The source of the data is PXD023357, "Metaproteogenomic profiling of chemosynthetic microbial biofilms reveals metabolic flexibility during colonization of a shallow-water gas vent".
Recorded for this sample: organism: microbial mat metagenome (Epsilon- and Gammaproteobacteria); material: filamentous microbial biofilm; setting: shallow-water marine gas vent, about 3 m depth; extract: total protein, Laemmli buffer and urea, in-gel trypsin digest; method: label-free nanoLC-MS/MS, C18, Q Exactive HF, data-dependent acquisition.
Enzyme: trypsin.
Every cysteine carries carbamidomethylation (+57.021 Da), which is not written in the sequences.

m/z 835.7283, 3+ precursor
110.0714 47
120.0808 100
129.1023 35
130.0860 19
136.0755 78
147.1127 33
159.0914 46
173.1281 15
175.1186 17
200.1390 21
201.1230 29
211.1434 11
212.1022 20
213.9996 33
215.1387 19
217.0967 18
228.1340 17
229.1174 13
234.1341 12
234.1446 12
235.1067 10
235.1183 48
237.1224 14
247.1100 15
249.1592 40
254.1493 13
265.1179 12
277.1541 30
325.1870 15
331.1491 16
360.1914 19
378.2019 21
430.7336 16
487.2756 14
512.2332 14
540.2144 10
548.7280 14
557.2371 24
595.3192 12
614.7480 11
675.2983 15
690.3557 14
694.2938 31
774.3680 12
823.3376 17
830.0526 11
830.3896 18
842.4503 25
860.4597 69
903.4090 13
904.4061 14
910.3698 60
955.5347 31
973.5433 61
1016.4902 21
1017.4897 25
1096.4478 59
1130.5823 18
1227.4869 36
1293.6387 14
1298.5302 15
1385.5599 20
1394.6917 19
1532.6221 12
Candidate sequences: {"HPNIVELGIFSAMWSEHCSYK": "80%", "HPNIVEIGIFSAMWSEHCSYK": "20%"}
I/L variants: identical fragment masses.
Observed mass: 2504.163 Da
Peaks accounted for, assuming the first: 110.0714: imm H, 120.0808: imm F, 129.1023: y(1)-H2O, 130.0860: y(1)-NH3, 136.0755: imm Y, 147.1127: y(1), 159.0914: imm W, 200.1390: internal NI-CO, 201.1230: internal VE-CO, 212.1022: internal PN, 217.0967: internal FS-H2O, 228.1340: internal NI, 229.1174: internal VE, 235.1067: internal FS, 235.1183: b(2), 325.1870: internal PNI, 331.1491: b(3)-H2O, 430.7336: b(8)^2+, 487.2756: b(9)^2+, 540.2144: y(4)-NH3, 548.7280: y(8)^2+, 557.2371: y(4), 595.3192: b(11)-H2O^2+, 690.3557: b(6), 694.2938: y(5), 823.3376: y(6), 830.0526: p-NH3^3+, 830.3896: p-NH3^3+ isotope, 842.4503: b(8)-H2O, 860.4597: b(8), 910.3698: y(7), 955.5347: b(9)-H2O, 973.5433: b(9), 1096.4478: y(8), 1227.4869: y(9), 1298.5302: y(10), 1385.5599: y(11), 1532.6221: y(12)